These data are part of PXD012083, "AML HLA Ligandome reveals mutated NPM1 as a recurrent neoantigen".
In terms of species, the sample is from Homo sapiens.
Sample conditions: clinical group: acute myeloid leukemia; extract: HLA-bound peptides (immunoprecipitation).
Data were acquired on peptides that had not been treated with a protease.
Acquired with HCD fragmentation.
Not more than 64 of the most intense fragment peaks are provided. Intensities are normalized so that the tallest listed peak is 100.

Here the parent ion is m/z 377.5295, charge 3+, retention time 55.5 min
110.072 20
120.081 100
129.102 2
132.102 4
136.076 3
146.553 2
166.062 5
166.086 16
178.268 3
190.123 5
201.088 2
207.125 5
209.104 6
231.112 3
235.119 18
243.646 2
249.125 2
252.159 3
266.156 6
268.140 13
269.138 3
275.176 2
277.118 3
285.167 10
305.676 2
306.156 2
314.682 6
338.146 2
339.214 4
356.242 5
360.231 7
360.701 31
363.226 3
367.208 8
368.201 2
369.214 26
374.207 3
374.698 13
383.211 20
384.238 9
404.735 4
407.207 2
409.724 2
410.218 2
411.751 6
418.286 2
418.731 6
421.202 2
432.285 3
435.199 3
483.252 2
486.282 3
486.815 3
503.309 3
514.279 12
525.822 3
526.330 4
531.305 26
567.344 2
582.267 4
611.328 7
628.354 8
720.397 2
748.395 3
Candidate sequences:
* QRVFPHAEF [0.99]
Modifications: none
Theoretical neutral mass: 1129.5669 Da
Precursor error: -0.2 ppm
Matched intensity: 70%
Cleavages seen: 7 of 8
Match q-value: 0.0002
Protein's organism: Homo sapiens
Observed mass: 1129.567 Da
Stretches of unproven order: Q1-R2
Fragment matches: 110.072 immonium H | 120.081 immonium F | 166.086 y1 | 201.088 int(AE) | 207.125 int(PH-28) | 209.104 int(HA) | 235.119 int(PH) | 266.156 b4^2 | 268.140 b2-17 | 277.118 y2-18 | 285.167 b2 | 305.676 b5-18^2 | 306.156 int(PHA) | 314.682 b5^2 | 338.146 int(HAE) | 356.242 a3 | 367.208 b3-17 | 374.207 b6-18^2 | 374.698 b6-17^2 | 383.211 b6^2 | 384.238 b3 | 409.724 b7-18^2 | 410.218 b7-17^2 | 418.731 b7^2 | 435.199 int(PHAE) | 483.252 b8^2 | 503.309 a4 | 514.279 b4-17 | 531.305 b4 | 582.267 y5-18 | 611.328 b5-17 | 628.354 b5 | 748.395 b6-17